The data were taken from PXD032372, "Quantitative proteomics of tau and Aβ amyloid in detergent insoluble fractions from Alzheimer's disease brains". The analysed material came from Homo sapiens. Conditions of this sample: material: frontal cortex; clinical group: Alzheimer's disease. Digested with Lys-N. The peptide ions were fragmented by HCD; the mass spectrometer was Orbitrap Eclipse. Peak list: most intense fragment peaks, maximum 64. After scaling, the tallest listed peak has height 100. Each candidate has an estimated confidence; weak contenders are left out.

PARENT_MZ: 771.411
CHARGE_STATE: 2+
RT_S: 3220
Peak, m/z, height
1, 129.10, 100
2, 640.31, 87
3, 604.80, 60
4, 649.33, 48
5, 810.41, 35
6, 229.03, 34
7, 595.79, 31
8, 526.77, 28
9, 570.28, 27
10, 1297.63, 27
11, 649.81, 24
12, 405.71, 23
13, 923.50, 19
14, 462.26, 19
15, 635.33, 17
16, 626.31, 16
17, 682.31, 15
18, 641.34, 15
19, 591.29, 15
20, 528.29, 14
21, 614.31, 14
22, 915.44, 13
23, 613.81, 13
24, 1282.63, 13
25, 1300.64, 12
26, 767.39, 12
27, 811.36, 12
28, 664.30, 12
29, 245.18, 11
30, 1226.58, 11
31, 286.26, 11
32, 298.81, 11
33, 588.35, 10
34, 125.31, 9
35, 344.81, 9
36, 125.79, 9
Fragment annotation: 245.18 y2 +LL, 1300.64 y13, 810.41 b8, 405.71 b8²⁺, 923.50 b9 +I, 462.26 b9²⁺, 526.77 b10²⁺ +E, 570.28 b11²⁺ +S, 1226.58 b12 +S, 613.81 b12²⁺, 1297.63 b13 +A, 649.33 b13²⁺, 591.29 y12-H2O²⁺, 1282.63 y13-H2O, 604.80 b12-H2O²⁺, 640.31 b13-H2O²⁺, 614.31 b12²⁺ 13C
Call: KITSADGHIESSALL [99%]
Modified residues: none
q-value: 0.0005
Protein: Oxidation resistance protein 1 (OXR1, Q8N573)
Species: Homo sapiens
Neutral mass: 1540.807 Da
Stretches of unproven order: K1-I2, T3-H8